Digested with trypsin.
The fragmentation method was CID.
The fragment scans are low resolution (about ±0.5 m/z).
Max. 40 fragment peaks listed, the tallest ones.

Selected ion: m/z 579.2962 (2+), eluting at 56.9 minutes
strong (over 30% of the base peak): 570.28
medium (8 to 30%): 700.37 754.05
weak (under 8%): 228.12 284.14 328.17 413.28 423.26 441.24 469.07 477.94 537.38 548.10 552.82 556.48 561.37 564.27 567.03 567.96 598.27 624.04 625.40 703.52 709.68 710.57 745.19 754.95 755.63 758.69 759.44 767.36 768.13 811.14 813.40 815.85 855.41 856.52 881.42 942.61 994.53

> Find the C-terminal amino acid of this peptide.
It is lysine (K).

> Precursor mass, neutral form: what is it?
In daltons, 1156.578, from (m/z − 1.00728) × 2.

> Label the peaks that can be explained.
y3: 423.26
y4: 537.38
y5: 700.37
y6: 813.40
y7: 942.61
b4-NH3: 441.24
b7-NH3: 881.42
precursor-H2O++: 570.28

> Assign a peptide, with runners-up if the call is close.
QSEIYNYIK (99%)

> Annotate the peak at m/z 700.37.
Ion: y5. m/z: 700.37. Corresponds to the last 5 residues (YNYIK), charge 1+.

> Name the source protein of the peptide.
LexA repressor (lexA, A6QGP1), residues 8 to 16.

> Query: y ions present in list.
y3, y4, y5, y6 and y7.

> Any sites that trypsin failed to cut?
Missed sites: 0.